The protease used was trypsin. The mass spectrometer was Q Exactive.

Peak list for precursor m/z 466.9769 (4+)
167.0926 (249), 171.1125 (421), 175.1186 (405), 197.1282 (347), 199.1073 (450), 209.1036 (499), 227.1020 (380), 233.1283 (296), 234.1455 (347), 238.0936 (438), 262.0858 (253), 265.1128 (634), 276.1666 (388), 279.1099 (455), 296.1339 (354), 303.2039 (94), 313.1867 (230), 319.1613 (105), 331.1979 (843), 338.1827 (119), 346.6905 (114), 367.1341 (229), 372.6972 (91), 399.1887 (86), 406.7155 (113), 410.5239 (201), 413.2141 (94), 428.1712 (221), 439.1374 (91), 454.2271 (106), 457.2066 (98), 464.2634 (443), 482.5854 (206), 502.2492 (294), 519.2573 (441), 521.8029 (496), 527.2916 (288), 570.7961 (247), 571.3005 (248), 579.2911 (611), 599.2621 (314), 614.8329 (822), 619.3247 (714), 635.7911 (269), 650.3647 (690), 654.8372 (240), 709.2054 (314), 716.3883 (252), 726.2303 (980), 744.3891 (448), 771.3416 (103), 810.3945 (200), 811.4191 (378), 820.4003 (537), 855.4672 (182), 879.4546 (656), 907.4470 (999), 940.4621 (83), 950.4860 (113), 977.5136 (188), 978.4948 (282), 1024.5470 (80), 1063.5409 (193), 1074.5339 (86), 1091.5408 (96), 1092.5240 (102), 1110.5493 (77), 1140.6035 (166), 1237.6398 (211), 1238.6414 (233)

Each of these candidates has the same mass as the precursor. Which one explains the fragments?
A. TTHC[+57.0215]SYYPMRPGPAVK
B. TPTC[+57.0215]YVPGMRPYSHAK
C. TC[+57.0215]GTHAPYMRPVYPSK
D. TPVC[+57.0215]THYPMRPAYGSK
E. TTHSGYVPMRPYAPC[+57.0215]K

(C)

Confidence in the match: 99%
Peak labels:
- y2, 234.1455
- b2, 262.0858
- b5++, 279.1099
- y3-H2O, 313.1867
- y3, 331.1979
- y10+++, 413.2141
- y12+++, 482.5854
- y9++, 570.7961
- y9++ isotope, 571.3005
- y10++, 619.3247
- y11++, 654.8372
- y8, 977.5136
- y9, 1140.6035
- y10, 1237.6398
- y10 isotope, 1238.6414